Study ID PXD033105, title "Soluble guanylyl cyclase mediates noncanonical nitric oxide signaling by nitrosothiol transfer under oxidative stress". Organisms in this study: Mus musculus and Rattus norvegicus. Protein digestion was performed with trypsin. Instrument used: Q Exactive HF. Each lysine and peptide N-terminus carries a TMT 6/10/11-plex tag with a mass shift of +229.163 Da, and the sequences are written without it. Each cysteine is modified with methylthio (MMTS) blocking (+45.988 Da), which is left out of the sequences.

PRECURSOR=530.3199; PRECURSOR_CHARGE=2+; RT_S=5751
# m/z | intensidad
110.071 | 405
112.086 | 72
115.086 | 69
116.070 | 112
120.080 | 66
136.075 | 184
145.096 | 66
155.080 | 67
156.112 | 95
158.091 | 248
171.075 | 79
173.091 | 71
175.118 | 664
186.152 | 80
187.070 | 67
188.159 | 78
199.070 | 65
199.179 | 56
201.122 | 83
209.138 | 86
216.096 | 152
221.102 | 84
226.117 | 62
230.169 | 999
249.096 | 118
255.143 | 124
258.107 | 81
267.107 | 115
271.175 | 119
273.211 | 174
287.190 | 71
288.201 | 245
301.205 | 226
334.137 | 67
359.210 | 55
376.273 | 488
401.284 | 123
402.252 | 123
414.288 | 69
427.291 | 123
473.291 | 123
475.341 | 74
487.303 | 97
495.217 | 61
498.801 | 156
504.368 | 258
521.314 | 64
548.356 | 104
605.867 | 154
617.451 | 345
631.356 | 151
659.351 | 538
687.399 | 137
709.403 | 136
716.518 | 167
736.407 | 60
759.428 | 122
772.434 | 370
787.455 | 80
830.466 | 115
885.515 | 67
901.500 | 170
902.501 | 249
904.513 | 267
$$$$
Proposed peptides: {"ATAGELLR": "firm"}
Mods: only the fixed ones
Chemical formula: C43[13C]4H83N12[15N]O14
Theoretical neutral mass: 1058.6287 Da
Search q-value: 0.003
Protein: Retinol dehydrogenase 14 (Rdh14, A6HAN7)
Position in protein: 59-66
Fragment matches: 112.09: immonium R-NH3, 158.09: y1-NH3, 175.12: y1, 230.17: cleaved tag, 258.11: internal-AGE, 271.18: y2-NH3, 273.21: a1, 288.20: y2, 301.21: b1, 401.28: y3, 402.25: b2, 473.29: b3, 521.31: precursor-H2O++, 631.36: a5, 659.35: b5, 759.43: y7, 772.43: b6, 885.52: b7